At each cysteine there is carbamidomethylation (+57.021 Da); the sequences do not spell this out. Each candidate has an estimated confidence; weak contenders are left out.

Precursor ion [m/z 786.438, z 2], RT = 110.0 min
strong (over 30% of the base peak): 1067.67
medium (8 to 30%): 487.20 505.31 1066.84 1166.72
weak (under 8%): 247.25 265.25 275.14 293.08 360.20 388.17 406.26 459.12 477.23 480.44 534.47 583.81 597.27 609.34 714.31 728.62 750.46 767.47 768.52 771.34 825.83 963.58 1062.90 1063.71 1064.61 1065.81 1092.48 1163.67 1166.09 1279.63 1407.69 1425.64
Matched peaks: 275.14 (b2-H2O) | 293.08 (b2) | 388.17 (b3-H2O) | 406.26 (b3) | 487.20 (b4-H2O) | 505.31 (b4) | 534.47 (y9++) | 583.81 (y10++) | 728.62 (y6) | 1067.67 (y9) | 1166.72 (y10)
Best match: EYIVPEILEAYVK[Label:13C(6)]
Reliability: very likely
Lower-ranked matches: -
Modified residues: a heavy SILAC label on K13; Cleavages seen: 4 of 12; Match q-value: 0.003; From protein: Mitochondrial import inner membrane translocase subunit TIM44 (TIM44, Q01852); Observed mass: 1570.861 Da; Order taken from the database: E1-Y2, P5-I7, L8-K13

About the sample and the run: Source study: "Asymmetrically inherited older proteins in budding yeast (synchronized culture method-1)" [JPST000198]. The analysed material came from Saccharomyces cerevisiae. The sample: material: mother cells; treatment: alpha-factor synchronization; time: one cell cycle after G1 release; fraction: fraction 3. Digest: trypsin. Tandem mass spectra were obtained on LTQ Orbitrap. Fragment m/z values are accurate only to about 0.5.